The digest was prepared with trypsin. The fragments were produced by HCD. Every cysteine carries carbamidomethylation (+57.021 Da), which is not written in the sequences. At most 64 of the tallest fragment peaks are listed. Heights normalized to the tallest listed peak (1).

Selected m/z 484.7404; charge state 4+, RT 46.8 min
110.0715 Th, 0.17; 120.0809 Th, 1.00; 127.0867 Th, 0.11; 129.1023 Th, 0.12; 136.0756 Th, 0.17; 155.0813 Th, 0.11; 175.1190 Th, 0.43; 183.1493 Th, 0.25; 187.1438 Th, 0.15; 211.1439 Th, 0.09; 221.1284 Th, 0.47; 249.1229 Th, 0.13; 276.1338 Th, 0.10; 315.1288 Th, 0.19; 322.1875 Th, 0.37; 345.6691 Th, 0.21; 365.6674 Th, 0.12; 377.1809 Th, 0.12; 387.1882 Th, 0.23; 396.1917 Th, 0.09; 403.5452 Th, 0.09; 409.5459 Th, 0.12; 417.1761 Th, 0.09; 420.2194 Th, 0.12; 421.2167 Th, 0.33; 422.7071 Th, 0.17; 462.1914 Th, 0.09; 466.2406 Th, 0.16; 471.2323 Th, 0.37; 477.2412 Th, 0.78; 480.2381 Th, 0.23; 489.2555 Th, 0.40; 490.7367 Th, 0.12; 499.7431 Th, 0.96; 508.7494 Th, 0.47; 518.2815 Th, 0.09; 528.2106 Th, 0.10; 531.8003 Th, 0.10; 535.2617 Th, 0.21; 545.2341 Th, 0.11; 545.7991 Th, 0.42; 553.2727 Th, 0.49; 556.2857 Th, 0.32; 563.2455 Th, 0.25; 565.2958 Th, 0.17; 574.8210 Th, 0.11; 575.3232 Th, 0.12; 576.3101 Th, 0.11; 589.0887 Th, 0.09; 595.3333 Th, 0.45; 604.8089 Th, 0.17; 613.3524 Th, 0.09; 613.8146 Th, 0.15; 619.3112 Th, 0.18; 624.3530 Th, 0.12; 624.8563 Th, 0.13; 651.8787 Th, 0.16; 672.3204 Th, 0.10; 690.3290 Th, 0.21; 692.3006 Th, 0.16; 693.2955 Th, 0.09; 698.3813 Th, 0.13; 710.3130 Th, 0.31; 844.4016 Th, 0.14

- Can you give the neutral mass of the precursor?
  Neutral mass = 4 × (m/z − 1.00728) = 1934.932 Da.

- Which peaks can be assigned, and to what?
  175.1190 [y1], 553.2727 [y5], 690.3290 [y6], 345.6691 [y6(2+)], 396.1917 [y7(2+)], 480.2381 [y9(2+)], 508.7494 [y10(2+)], 565.2958 [y11(2+)], 613.8146 [y12(2+)], 409.5459 [y12(3+)], 844.4016 [y16(2+)], 249.1229 [b2], 377.1809 [b3], 563.2455 [b5], 710.3130 [b6], 421.2167 [y3-H2O], 535.2617 [y5-H2O], 672.3204 [y6-H2O], 387.1882 [y7-H2O(2+)], 422.7071 [y8-H2O(2+)], 471.2323 [y9-H2O(2+)], 499.7431 [y10-H2O(2+)], 556.2857 [y11-H2O(2+)], 604.8089 [y12-H2O(2+)], 545.2341 [b5-H2O], 692.3006 [b6-H2O], 693.2955 [b6-NH3], 221.1284 [a2], 127.0867 [int(GP-CO)], 155.0813 [int(GP)], 183.1493 [int(PL-CO)], 211.1439 [int(PL)], 276.1338 [int(FQ)], 315.1288 [int(QAD)], 110.0715 [imm H], 120.0809 [imm F], 136.0756 [imm Y]

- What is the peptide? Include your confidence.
  TFQADFPLGPATHGGTYR [near certain, 99%]

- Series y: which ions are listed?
  y1, y5, y6, y7, y9, y10, y11, y12 and y16.

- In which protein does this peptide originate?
  Killer cell immunoglobulin-like receptor 3DS1 (KIR3DS1, Q14943), residues 275 to 292; number of other genes with the same peptide: 7.

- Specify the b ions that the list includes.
  b2, b3, b5 and b6.